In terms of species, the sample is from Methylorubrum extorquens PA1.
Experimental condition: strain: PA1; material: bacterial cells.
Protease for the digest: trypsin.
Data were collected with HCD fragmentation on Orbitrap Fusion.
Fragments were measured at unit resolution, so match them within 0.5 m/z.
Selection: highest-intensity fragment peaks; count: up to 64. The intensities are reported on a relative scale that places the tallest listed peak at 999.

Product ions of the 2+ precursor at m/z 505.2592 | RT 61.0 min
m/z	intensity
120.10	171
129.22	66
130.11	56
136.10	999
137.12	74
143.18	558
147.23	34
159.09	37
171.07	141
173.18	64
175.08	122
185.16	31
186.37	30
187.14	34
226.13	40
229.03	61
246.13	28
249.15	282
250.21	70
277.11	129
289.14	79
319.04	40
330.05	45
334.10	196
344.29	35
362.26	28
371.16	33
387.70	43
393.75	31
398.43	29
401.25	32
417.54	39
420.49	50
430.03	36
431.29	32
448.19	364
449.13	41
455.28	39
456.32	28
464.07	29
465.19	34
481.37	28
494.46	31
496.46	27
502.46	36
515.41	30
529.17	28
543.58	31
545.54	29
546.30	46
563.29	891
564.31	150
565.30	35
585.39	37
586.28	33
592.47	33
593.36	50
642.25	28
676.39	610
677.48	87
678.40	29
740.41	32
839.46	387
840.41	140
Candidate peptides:
1) GLYLDSWR, very high, 99%
Monoisotopic mass: 1008.5029 Da
Error: +1.0 ppm
Explained intensity: 66%
Order taken from the database: G1-L2, S6-W7
Assigned peaks: Imm-Y (136.10), a2 (143.18), Imm-W (159.09), b2 (171.07), y1 (175.08), b3 (334.10), y3 (448.19), y3 iso1 (449.13), y4 (563.29), y4 iso1 (564.31), y5 (676.39), y5 iso1 (677.48), y6 (839.46), y6 iso1 (840.41)